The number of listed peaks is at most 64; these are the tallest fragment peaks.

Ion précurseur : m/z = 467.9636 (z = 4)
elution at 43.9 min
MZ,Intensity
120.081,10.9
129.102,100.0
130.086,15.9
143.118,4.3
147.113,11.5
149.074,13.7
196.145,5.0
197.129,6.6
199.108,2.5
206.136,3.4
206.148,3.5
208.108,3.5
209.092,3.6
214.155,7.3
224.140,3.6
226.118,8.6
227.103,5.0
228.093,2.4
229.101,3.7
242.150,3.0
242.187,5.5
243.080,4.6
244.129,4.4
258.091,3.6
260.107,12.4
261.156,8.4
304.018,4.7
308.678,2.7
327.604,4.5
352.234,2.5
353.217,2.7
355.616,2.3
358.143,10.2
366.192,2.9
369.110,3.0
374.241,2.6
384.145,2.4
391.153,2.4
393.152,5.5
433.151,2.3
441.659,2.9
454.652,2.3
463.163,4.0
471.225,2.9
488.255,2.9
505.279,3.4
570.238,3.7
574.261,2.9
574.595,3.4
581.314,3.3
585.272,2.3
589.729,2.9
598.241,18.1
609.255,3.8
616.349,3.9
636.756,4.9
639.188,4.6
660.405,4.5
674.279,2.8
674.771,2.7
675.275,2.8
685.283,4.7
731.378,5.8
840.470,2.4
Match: MQLKPMEINPEMLNK with an iron(III) ion in place of three protons (+52.911 Da) (unlocalised)
P(correct): 0.40
Peak annotations:
147.113,y1
261.156,y2
374.241,y3
505.279,y4
731.378,y6
366.192,y6 2+
260.107,b2
129.102,y1-H2O
130.086,y1-NH3
244.129,y2-NH3
488.255,y4-NH3
243.080,b2-NH3
581.314,b5-NH3
609.255,b10-H2O 2+
358.143,internal-PEM
471.225,internal-PEML
585.272,internal-PEMLN

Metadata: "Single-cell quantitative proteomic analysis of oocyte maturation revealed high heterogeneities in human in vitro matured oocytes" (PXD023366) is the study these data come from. This one is from Homo sapiens. The sample: material: oocyte (single cell); time: germinal vesicle stage; treatment: none (immature). The peptides come from proteins digested with trypsin. Measured on Q Exactive HF (HCD).